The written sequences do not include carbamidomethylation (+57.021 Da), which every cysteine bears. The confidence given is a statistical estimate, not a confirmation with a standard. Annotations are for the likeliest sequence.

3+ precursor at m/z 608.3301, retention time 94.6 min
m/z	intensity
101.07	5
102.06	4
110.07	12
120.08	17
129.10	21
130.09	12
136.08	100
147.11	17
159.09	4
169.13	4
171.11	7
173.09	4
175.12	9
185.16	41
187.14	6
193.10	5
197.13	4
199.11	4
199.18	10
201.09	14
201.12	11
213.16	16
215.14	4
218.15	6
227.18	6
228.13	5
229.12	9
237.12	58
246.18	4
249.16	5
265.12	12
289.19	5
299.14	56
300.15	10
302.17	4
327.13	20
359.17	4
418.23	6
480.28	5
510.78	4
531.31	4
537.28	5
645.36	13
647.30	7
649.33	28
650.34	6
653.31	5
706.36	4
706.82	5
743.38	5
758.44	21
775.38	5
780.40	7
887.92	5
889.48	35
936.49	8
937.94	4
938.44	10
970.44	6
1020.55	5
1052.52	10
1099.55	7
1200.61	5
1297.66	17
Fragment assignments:
y1 147.11
y2 246.18
y4 480.28
y6 780.40
y8 936.49
y9 1099.55
y10 1200.61
y11 1297.66
y11 2+ 649.33
b2 213.16
y1-H2O 129.10
y1-NH3 130.09
a2 185.16
E immonium 102.06
H immonium 110.07
Y immonium 136.08
Best match: IVEALPTYGVHYYAVK
ID confidence: high, 99%
Formula: C88H131N19O23
Theoretical neutral mass: 1821.9665 Da
Matched intensity: 39%
Bond coverage: 9 of 15
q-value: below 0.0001
From protein: FERM domain-containing protein 4B (Frmd4b, Q920B0)
Protein positions: 248-263
Measured neutral mass: 1821.968 Da
Stretches of unproven order: I1-V2, E3-L5, G9-V10, H11-Y12, Y13-A14
Apparently also in the isolation window: YYMLNIEAAK (2+), giving y2 218.15, y3 289.19, b2 327.13, y4 418.23, y5 531.31, y6 645.36, y7 758.44, y8 889.48

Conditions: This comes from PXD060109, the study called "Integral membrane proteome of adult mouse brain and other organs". Sample origin: Mus musculus. The protein sample was treated with trypsin for digestion.